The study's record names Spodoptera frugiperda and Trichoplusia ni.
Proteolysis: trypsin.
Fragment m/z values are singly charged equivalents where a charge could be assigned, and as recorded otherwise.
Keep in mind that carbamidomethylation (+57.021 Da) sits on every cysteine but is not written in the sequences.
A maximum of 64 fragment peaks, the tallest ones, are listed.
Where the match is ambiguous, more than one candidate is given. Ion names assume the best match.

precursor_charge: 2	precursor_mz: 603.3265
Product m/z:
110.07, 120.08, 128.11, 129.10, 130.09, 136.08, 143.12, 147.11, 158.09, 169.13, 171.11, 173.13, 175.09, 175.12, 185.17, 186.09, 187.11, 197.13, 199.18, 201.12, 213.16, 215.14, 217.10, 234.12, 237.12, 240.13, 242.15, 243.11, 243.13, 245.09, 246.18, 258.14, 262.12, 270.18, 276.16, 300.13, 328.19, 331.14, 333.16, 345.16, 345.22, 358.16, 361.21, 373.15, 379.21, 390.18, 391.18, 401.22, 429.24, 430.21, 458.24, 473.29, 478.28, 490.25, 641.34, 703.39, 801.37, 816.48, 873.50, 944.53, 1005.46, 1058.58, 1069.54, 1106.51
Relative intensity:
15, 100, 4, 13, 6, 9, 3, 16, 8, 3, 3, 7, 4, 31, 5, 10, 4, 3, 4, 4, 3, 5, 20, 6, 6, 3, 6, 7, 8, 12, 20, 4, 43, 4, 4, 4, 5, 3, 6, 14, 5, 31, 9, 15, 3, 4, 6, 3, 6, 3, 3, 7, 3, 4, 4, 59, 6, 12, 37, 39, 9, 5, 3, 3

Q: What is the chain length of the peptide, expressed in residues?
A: Number of residues: 11.

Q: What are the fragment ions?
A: 120.08 [immonium F]; 143.12 [internal GI-CO]; 158.09 [y1-NH3]; 171.11 [internal GI]; 175.12 [y1]; 185.17 [internal IV-CO]; 186.09 [internal NA]; 213.16 [internal IV]; 234.12 [a2]; 242.15 [internal AGI]; 243.11 [internal NAG]; 245.09 [b2-NH3]; 262.12 [b2]; 270.18 [internal GIV]; 328.19 [y3-NH3]; 331.14 [internal MQA]; 333.16 [b3]; 345.22 [y3]; 373.15 [b4-NH3]; 390.18 [b4]; 401.22 [internal GIVM]; 430.21 [internal VMQA]; 473.29 [y4]; 703.39 [y6]; 816.48 [y7]; 873.50 [y8]; 944.53 [y9]; 1058.58 [y10]

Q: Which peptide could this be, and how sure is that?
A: FNAGIVMQAVR
Conf.: 0.99
Not ruled out: nothing close